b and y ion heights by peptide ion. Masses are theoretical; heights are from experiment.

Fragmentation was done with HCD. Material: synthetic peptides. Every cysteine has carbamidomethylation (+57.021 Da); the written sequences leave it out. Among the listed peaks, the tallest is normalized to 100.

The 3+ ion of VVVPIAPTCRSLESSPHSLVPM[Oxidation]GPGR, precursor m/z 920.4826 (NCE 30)
1596.841[3%] = b15
1281.152[9%] = y24(2+)
1231.618[84%] = y23(2+)
1183.091[6%] = y22(2+)
1163.599[6%] = y11
1126.549[20%] = y21(2+)
1091.031[31%] = y20(2+)
1066.546[6%] = y10
959.496[2%] = b18(2+)
929.487[14%] = y9
842.455[10%] = y8
790.398[2%] = y15(2+)
729.371[10%] = y7
669.335[2%] = y13(2+)
630.303[35%] = y6
582.303[11%] = y11(2+)
533.777[2%] = y10(2+)
533.250[6%] = y5
395.265[2%] = b4
386.215[2%] = y4
298.213[16%] = b3
199.144[100%] = b2
175.119[7%] = y1

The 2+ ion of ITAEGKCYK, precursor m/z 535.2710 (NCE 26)
956.451[40%] = y8
855.403[92%] = y7
784.366[17%] = y6
655.323[35%] = y5
478.729[100%] = y8(2+)
428.205[41%] = y7(2+)
215.139[47%] = b2
147.113[17%] = y1

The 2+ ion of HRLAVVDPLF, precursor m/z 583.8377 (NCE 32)
791.452[100%] = b7
676.425[10%] = b6
577.357[10%] = b5
491.250[3%] = y4
478.288[3%] = b4
444.756[31%] = b8(2+)
396.230[61%] = b7(2+)
376.223[12%] = y3
289.182[2%] = b5(2+)
279.170[5%] = y2
166.086[82%] = y1

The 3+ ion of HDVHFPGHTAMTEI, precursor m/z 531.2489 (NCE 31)
956.451[3%] = y9
927.422[8%] = b8
802.376[8%] = y7
790.363[8%] = b7
730.822[18%] = b13(2+)
666.301[19%] = b12(2+)
636.289[42%] = b5
615.777[35%] = b11(2+)
550.257[100%] = b10(2+)
514.738[42%] = b9(2+)
493.233[9%] = y4
489.220[52%] = b4
464.215[31%] = b8(2+)
401.692[3%] = y7(2+)
367.174[21%] = b6(2+)
352.162[24%] = b3
318.648[17%] = b5(2+)
261.145[4%] = y2
253.093[34%] = b2
245.114[10%] = b4(2+)
132.102[78%] = y1

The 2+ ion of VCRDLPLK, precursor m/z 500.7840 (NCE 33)
901.492[8%] = y7
854.455[55%] = b7
644.318[100%] = b5
585.361[1%] = y5
531.234[60%] = b4
470.334[18%] = y4
451.250[6%] = y7(2+)
427.731[2%] = b7(2+)
416.207[4%] = b3
371.189[49%] = b6(2+)
357.250[30%] = y3
322.663[16%] = b5(2+)
266.121[4%] = b4(2+)
260.197[10%] = y2
260.106[3%] = b2
147.113[68%] = y1

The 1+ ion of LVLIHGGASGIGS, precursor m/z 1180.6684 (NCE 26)
1075.626[33%] = b12
1018.604[99%] = b11
968.516[25%] = y11
905.520[26%] = b10
855.432[28%] = y10
848.499[24%] = b9
761.467[50%] = b8
742.348[100%] = y9
690.430[17%] = b7
633.408[32%] = b6
605.289[12%] = y8
576.387[63%] = b5
439.328[8%] = b4
326.244[20%] = b3
213.160[4%] = b2

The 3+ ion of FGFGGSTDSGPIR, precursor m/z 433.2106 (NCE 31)
946.459[3%] = y10
745.384[3%] = y7
644.336[15%] = y6
529.309[100%] = y5
466.208[3%] = b5
442.277[76%] = y4
409.187[2%] = b4
385.256[65%] = y3
352.166[4%] = b3
288.203[32%] = y2
221.642[9%] = y4(2+)
205.097[83%] = b2
193.132[30%] = y3(2+)
175.119[54%] = y1

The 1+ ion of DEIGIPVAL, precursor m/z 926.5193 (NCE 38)
415.182[34%] = b4
399.260[33%] = y4
358.161[24%] = b3
302.207[7%] = y3
245.077[100%] = b2
203.139[22%] = y2
132.102[8%] = y1

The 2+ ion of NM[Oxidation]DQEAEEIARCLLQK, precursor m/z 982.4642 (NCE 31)
1576.673[37%] = b13
1459.757[58%] = y12
1330.715[96%] = y11
1259.678[63%] = y10
1001.592[49%] = y8
888.508[76%] = y7
851.925[40%] = y14(2+)
817.471[36%] = y6
794.412[82%] = y13(2+)
732.298[31%] = b12(2+)
388.255[48%] = y3
275.171[37%] = y2
262.086[63%] = b2
147.113[100%] = y1

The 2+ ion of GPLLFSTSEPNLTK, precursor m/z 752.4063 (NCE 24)
1357.700[2%] = b13
1349.731[6%] = y12
1256.652[4%] = b12
1236.647[26%] = y11
1143.568[1%] = b11
1123.563[100%] = y10
1029.525[1%] = b10
976.495[80%] = y9
932.472[6%] = b9
889.463[27%] = y8
803.430[2%] = b8
788.415[23%] = y7
723.896[4%] = y13(2+)
716.398[5%] = b7
701.383[11%] = y6
675.369[1%] = y12(2+)
618.827[4%] = y11(2+)
615.350[8%] = b6
572.340[34%] = y5
562.285[1%] = y10(2+)
528.318[31%] = b5
488.751[1%] = y9(2+)
475.287[1%] = y4
381.250[37%] = b4
361.245[2%] = y3
268.166[61%] = b3
248.160[11%] = y2
155.081[19%] = b2
147.113[4%] = y1

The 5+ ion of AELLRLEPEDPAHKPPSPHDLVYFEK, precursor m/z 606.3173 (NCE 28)
1428.716[3%] = y12
1147.578[1%] = y9
1050.526[2%] = y8
988.997[1%] = y17(2+)
931.483[4%] = y16(2+)
913.467[9%] = y7
882.957[1%] = y15(2+)
847.438[5%] = y14(2+)
825.483[12%] = b7
815.741[1%] = y21(3+)
814.764[1%] = b22(3+)
798.440[5%] = y6
778.909[9%] = y13(2+)
735.032[53%] = y19(3+)
714.862[41%] = y12(2+)
702.681[3%] = y18(3+)
685.356[5%] = y5
666.335[2%] = y11(2+)
659.667[17%] = y17(3+)
621.325[100%] = y16(3+)
588.974[3%] = y15(3+)
586.287[5%] = y4
583.806[2%] = b10(2+)
583.356[6%] = b5
574.293[11%] = y9(2+)
566.305[4%] = b15(3+)
565.295[17%] = y14(3+)
525.766[2%] = y8(2+)
519.608[1%] = y13(3+)
491.256[1%] = b13(3+)
476.910[2%] = y12(3+)
461.771[1%] = b8(2+)
427.255[1%] = b4
423.224[3%] = y3
413.245[7%] = b7(2+)
348.724[3%] = b6(2+)
314.171[9%] = b3
292.182[3%] = b5(2+)
276.155[5%] = y2
201.087[90%] = b2
147.113[12%] = y1

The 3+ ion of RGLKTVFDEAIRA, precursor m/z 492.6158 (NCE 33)
1021.531[4%] = y9
920.484[13%] = y8
917.520[1%] = b8
821.415[99%] = y7
802.493[2%] = b7
674.347[100%] = y6
660.370[1%] = y12(2+)
655.425[16%] = b6
559.320[77%] = y5
556.357[23%] = b5
523.785[2%] = b9(2+)
459.264[18%] = b8(2+)
455.309[63%] = b4
430.277[46%] = y4
411.211[6%] = y7(2+)
401.750[7%] = b7(2+)
359.240[18%] = y3
328.216[27%] = b6(2+)
327.214[12%] = b3
278.682[24%] = b5(2+)
246.156[8%] = y2
228.158[1%] = b4(2+)
214.130[1%] = b2